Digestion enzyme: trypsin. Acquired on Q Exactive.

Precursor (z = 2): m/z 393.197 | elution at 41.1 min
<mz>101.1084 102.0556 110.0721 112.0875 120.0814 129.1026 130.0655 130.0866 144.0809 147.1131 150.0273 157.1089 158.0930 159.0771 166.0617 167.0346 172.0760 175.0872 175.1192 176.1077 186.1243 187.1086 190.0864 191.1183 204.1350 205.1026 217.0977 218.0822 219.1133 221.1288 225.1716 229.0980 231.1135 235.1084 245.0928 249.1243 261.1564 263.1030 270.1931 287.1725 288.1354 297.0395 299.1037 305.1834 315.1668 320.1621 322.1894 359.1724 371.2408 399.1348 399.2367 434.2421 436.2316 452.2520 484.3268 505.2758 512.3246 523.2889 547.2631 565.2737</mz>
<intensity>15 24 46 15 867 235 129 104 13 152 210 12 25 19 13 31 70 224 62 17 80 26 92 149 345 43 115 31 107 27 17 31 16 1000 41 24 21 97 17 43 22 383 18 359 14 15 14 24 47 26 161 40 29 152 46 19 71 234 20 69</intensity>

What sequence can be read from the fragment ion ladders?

Precursor m/z 393.197 at 2+ works out to 784.379 Da neutral mass.

With water plus a proton (19.018) as the starting point, the y ladder from the C-terminus reads:
y1 147.1131: +128.0953 = K
y2 204.1350: +57.0219 = G
y3 305.1834: +101.0484 = T
y4 452.2520: +147.0686 = F
y5 523.2889: +71.0369 = A
How far from the last y ion to MH+? 262.10 = maybe D + F, or M + M; order not shown

Combined: {262.10}AFTGK. These steps give only the mass of each gap.

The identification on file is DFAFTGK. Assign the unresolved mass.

Gap 262.10 -> DF (262.095)
Its calculated mass is 784.376 Da, and the precursor gives 784.379.

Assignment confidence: 0.99
Peak assignments:
a2	235.1084
Imm-F	120.0814
y3	305.1834
y2	204.1350
y1-H2O	129.1026
y5	523.2889
y1	147.1131
y4	452.2520
int(FA-CO)	191.1183
int(FA)	219.1133
y1-NH3	130.0866
b2	263.1030
y2-H2O	186.1243
y3-H2O	287.1725
b2-H2O	245.0928
y4-H2O	434.2421
int(FT-CO)	221.1288
y2-NH3	187.1086
int(FT)	249.1243
y5-H2O	505.2758
int(TG)	159.0771
int(FT-H2O)	231.1135
int(AFT)	320.1621
Imm-K	101.1084
Probable second peptide in the scan: RIELVENFR (3+, m/z 392.56): y1 175.1192, b2 270.1931, y2 322.1894, b3 399.2367, y3 436.2316, b4 512.3246, y4 565.2737